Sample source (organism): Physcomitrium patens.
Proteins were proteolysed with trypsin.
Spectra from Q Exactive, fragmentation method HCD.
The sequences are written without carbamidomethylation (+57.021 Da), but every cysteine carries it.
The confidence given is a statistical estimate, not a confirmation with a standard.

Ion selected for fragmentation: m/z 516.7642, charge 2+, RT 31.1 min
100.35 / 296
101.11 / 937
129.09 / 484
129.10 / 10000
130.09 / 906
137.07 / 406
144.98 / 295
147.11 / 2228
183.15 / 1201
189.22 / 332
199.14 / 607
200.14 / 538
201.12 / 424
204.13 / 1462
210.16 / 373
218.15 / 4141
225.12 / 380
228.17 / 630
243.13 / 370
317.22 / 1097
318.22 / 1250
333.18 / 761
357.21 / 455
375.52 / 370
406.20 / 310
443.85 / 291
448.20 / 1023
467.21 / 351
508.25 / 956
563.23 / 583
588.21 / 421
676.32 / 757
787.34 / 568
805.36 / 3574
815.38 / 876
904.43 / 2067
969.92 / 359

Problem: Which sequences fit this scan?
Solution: KVEIDDDAK
ID confidence: 99%
Alternatives: none close

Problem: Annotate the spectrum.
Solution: 101.11 a1, 129.10 y1-H2O, 130.09 y1-NH3, 147.11 y1, 200.14 y2-H2O, 201.12 y2-NH3, 210.16 b2-H2O, 218.15 y2, 225.12 EI-H2O internal, 228.17 b2, 243.13 EI internal, 333.18 y3, 357.21 b3, 448.20 y4, 508.25 prec-NH3^2, 563.23 y5, 676.32 y6, 787.34 y7-H2O, 805.36 y7, 815.38 b7, 904.43 y8

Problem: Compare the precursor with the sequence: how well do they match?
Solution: Theoretical m/z = 516.7640, thus error = +0.3 ppm.

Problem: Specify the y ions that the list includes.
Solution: y1, y2, y3, y4, y5, y6, y7 and y8.

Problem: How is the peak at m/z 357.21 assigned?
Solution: m/z 357.21 = b3; the first 3 residues (KVE), charge 1+.

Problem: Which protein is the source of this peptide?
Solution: 40S ribosomal protein S6 (LOC112284217, A9TT29), residues 15 to 23 (shared; other genes: 5).